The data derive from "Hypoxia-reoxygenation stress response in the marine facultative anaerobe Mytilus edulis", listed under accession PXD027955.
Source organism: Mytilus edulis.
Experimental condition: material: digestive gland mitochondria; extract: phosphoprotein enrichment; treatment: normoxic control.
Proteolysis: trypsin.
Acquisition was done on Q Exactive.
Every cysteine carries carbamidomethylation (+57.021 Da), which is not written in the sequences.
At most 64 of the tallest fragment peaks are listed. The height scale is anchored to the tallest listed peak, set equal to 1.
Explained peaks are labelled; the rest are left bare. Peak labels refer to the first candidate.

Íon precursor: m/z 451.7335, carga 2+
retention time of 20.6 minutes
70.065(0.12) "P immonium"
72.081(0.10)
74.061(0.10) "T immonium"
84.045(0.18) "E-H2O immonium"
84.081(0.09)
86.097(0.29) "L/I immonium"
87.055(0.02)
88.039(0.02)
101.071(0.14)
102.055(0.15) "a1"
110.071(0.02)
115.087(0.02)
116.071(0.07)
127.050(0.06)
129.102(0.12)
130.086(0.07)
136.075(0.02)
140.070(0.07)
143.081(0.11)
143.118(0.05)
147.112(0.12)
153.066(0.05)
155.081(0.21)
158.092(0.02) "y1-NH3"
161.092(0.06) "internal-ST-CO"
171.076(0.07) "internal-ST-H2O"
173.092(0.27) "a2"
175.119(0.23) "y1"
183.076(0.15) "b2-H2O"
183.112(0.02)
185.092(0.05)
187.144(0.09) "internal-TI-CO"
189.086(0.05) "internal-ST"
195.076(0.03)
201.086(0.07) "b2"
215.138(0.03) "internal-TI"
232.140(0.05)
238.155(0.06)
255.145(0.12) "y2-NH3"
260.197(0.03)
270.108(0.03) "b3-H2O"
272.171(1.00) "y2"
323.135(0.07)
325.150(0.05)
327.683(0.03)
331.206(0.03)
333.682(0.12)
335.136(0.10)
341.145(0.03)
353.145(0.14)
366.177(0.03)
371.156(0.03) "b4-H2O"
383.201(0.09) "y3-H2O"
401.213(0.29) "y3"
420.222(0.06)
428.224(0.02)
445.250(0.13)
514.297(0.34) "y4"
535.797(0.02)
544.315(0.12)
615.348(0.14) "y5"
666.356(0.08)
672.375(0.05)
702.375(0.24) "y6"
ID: EASTIEPR (99%)
Modifications: none
Molecular formula: C37H63N11O15
Calculated mass: 901.4505 Da
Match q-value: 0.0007
Source protein: ABCC9 (MEDL_63828, A0A8S3VBW3)
Species: Mytilus edulis
Stretches of unproven order: E1-A2